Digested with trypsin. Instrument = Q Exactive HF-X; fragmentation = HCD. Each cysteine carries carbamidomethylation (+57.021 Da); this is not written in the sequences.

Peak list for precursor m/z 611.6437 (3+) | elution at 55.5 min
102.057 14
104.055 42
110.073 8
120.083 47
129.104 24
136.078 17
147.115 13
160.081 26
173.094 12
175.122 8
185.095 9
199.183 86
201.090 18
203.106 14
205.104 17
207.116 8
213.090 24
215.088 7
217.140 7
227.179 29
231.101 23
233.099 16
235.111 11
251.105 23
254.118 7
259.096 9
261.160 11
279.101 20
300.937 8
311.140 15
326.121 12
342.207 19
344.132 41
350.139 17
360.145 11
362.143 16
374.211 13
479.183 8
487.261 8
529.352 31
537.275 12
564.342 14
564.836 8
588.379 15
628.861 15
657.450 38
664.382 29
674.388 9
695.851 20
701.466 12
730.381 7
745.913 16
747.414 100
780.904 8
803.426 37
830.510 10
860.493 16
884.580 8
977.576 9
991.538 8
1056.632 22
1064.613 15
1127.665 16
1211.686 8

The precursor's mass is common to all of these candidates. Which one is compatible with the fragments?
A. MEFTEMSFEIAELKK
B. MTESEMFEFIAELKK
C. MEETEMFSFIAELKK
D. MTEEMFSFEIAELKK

Select D (MTEEMFSFEIAELKK). Counting the matched b and y ions gives 6 for A, 6 for B, 3 for C and 9 for D.

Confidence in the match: firm, 99%
Peak labels:
102.057	E immonium
104.055	M immonium
120.083	F immonium
129.104	y1-H2O
147.115	y1
205.104	a2
215.088	b2-H2O
233.099	b2
344.132	b3-H2O
360.145	internal TEE
362.143	b3
588.379	y5
701.466	y6
830.510	y7
977.576	y8
1064.613	y9
1211.686	y10